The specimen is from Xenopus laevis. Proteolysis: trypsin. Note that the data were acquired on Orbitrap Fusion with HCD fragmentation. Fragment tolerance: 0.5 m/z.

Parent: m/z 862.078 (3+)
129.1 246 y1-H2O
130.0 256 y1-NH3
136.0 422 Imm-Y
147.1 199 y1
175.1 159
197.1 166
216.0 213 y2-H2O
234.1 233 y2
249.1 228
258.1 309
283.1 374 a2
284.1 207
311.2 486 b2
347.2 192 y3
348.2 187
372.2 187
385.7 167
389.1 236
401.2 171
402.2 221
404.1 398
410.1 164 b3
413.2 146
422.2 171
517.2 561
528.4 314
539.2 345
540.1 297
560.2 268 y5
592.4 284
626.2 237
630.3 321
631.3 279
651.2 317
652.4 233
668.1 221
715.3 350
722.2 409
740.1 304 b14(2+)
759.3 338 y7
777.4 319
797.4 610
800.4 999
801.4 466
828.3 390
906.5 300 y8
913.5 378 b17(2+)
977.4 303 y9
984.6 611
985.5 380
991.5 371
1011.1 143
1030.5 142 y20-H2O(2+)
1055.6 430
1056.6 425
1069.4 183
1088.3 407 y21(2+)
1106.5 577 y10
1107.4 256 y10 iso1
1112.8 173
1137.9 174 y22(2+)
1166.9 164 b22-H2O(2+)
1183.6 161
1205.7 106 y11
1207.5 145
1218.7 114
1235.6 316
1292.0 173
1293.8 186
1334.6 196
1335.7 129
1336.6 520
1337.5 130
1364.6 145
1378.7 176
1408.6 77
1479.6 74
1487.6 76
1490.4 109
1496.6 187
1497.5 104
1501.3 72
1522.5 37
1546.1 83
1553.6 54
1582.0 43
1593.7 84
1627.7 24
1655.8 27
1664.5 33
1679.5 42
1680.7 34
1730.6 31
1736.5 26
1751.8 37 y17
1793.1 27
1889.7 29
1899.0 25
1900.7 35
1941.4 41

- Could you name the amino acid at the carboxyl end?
  That is lysine (K).

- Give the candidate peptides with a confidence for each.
  1) FYVPPTQDDGGDSVEAFAQNVLSK [very high]

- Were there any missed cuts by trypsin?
  None.